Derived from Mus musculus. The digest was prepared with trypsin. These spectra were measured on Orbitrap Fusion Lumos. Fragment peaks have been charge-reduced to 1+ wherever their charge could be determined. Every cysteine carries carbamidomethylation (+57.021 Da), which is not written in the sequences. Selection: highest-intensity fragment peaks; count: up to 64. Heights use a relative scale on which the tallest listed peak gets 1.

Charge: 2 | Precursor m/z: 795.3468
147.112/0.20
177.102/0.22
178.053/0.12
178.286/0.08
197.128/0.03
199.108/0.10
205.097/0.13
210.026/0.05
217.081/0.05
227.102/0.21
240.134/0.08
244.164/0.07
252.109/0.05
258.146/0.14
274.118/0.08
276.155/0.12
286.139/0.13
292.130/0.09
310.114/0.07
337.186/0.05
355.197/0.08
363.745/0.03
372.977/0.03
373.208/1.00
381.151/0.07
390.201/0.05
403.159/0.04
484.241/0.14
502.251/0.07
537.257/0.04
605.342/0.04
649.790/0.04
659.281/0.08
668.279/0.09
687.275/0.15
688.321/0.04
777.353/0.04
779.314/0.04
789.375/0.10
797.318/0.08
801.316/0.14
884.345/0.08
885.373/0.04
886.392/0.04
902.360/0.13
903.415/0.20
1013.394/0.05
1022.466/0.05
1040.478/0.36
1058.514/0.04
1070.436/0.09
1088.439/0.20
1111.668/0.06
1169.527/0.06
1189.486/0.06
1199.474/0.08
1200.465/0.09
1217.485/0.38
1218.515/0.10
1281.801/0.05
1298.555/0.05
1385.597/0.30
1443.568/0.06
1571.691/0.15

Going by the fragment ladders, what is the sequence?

Precursor neutral mass is 1588.679 Da (m/z 795.3468, charge state 2+).

The y ladder begins at 19.018 (water plus a proton) and is read from the C-terminus:
y1 147.112: +128.094 = K
y2 276.155: +129.043 = E
y3 373.208: +97.053 = P
y4 502.251: +129.043 = E
y5 688.321: +186.070 = W
y6 789.375: +101.054 = T
y7 903.415: +114.040 = N
y8 1040.478: +137.063 = H
y9 1169.527: +129.049 = E
y10 1298.555: +129.028 = E
y11 1385.597: +87.042 = S
End of the y ladder to MH+: 204.09 = a gap (could be F + G, in either order)

Beginning at a proton (1.007), read the b ions from the N-terminus:
b2 205.097: +204.090 = a gap (could be F + G, in either order)
b3 292.130: +87.033 = S
b? 687.275: +395.145 = residues left unassigned
b? 801.316: +114.041 = N
b? 902.360: +101.044 = T
b? 1088.439: +186.079 = W
b? 1217.485: +129.046 = E
b? 1443.568: +226.083 = a gap (could be E + P, in either order)
Subtracting water and the last b ion from MH+: 128.11 = K

These steps get as far as [204.090]SEEHNTWEPEK, leaving the gaps open.

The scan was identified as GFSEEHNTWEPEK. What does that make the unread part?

204.090 = GF (calculated 204.090)
The peptide's calculated mass is 1588.679 Da.

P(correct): 0.99
Peak assignments:
- 147.112: y(1)+
- 276.155: y(2)+
- 373.208: y(3)+
- 502.251: y(4)+
- 688.321: y(5)+
- 789.375: y(6)+
- 903.415: y(7)+
- 1040.478: y(8)+
- 1169.527: y(9)+
- 1298.555: y(10)+
- 649.790: y(10)++
- 1385.597: y(11)+
- 205.097: b(2)+
- 292.130: b(3)+
- 687.275: b(6)+
- 801.316: b(7)+
- 902.360: b(8)+
- 1088.439: b(9)+
- 1217.485: b(10)+
- 1443.568: b(12)+
- 258.146: y(2)-H2O+
- 355.197: y(3)-H2O+
- 484.241: y(4)-H2O+
- 886.392: y(7)-NH3+
- 1022.466: y(8)-H2O+
- 274.118: b(3)-H2O+
- 403.159: b(4)-H2O+
- 884.345: b(8)-H2O+
- 1070.436: b(9)-H2O+
- 1199.474: b(10)-H2O+
- 1200.465: b(10)-NH3+
- 177.102: a(2)+
- 659.281: a(6)+
- 1189.486: a(10)+
- 199.108: internal-EP-CO
- 217.081: internal-SE
- 227.102: internal-EP
- 252.109: internal-HN
- 381.151: internal-EHN